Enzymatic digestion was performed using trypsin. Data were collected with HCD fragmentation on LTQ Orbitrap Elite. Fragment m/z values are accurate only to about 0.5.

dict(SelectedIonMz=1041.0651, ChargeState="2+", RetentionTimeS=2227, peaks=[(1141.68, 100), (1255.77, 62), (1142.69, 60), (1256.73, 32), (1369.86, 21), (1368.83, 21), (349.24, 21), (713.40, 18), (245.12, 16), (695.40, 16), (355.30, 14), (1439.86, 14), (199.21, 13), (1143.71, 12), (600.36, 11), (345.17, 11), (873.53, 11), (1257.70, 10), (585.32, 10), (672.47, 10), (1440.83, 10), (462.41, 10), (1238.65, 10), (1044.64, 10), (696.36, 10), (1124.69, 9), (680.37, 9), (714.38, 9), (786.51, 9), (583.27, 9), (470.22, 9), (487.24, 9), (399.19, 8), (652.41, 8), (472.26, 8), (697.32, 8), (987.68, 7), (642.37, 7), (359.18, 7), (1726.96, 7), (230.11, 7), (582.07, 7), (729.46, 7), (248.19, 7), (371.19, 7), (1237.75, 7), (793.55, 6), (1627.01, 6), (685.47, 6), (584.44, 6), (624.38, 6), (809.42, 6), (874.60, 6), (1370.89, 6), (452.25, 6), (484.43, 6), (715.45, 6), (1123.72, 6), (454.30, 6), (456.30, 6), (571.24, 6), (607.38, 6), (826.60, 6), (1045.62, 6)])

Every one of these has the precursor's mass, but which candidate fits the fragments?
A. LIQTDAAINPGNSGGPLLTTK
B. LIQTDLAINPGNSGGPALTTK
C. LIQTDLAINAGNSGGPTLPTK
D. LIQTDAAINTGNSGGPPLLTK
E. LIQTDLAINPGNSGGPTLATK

Select A (LIQTDAAINPGNSGGPLLTTK). Count the b and y ions that match: 20 for A, 8 for B, 9 for C, 12 for D and 6 for E.

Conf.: 99%
Ions assigned: y12 at 1141.68 | y13 at 1255.77 | y12 13C at 1142.69 | y13 13C at 1256.73 | y14 13C at 1369.86 | y14 at 1368.83 | y3 at 349.24 | b7 at 713.40 | b7-H2O at 695.40 | b3 at 355.30 | y15 at 1439.86 | a2 at 199.21 | y9 at 873.53 | y6 at 672.47 | y15 13C at 1440.83 | y4 at 462.41 | y13-NH3 at 1238.65 | y11 at 1044.64 | y12-NH3 at 1124.69 | b7 13C at 714.38 | y8 at 786.51 | y10 at 987.68 | b6 at 642.37 | y18 at 1726.96 | y7 at 729.46 | y2 at 248.19 | y13-H2O at 1237.75 | a7 at 685.47 | b6-H2O at 624.38 | b8-NH3 at 809.42 | y9 13C at 874.60 | y12-H2O at 1123.72 | b4 at 456.30 | b8 at 826.60 | y11 13C at 1045.62